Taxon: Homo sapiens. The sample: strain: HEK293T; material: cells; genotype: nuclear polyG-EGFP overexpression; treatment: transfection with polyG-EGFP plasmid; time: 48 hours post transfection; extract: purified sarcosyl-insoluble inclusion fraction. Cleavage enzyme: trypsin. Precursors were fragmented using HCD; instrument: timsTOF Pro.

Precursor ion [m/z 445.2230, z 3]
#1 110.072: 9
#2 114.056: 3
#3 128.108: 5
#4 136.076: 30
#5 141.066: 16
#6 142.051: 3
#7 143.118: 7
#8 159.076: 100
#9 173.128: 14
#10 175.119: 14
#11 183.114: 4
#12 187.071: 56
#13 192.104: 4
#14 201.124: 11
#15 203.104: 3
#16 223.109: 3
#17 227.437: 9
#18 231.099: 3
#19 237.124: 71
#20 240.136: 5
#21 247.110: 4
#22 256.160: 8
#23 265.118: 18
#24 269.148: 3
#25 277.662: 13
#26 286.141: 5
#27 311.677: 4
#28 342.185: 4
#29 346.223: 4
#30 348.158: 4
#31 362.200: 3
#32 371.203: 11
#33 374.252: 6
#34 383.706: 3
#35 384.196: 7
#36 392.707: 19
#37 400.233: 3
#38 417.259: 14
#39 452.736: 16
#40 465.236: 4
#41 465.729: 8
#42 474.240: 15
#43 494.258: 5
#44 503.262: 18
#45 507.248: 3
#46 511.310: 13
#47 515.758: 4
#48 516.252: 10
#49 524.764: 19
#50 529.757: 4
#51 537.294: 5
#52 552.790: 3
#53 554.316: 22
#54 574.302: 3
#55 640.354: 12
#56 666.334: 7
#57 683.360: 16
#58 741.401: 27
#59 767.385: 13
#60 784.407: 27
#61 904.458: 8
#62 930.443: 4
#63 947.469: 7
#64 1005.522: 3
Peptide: DAVTYTEHAK[Carbamyl]R
Conf.: 90%
Modifications: carbamylation on K10 | Chemical formula: C56H88N18O20 | Calculated mass: 1332.6422 Da | Explained intensity: 74% | Protein match: Histone H4 (H4C1, P62805) | Protein positions: 69-79 | Protein's organism: Homo sapiens | Precursor neutral mass: 1332.647 Da | Order not fixed by the main ion series: D1-A2
Marked peaks: 110.07 (H immonium), 136.08 (Y immonium), 159.08 (a2), 173.13 (internal-VT-CO), 175.12 (y1), 183.11 (internal-VT-H2O), 187.07 (b2), 201.12 (internal-VT), 203.10 (internal-TE-CO), 231.10 (internal-TE), 237.12 (internal-TY-CO), 247.11 (internal-TY-H2O), 265.12 (internal-TY), 269.15 (y4-NH3^2+), 277.66 (y4^2+), 286.14 (b3), 342.19 (y5^2+), 346.22 (y2), 383.71 (y6-H2O^2+), 384.20 (y6-NH3^2+), 392.71 (y6^2+), 400.23 (y3-NH3), 417.26 (y3), 465.24 (y7-H2O^2+), 465.73 (y7-NH3^2+), 474.24 (y7^2+), 515.76 (y8-H2O^2+), 516.25 (y8-NH3^2+), 524.76 (y8^2+), 537.29 (y4-NH3), 554.32 (y4), 574.30 (y9^2+), 666.33 (y5-NH3), 683.36 (y5), 767.39 (y6-NH3), 784.41 (y6), 930.44 (y7-NH3), 947.47 (y7)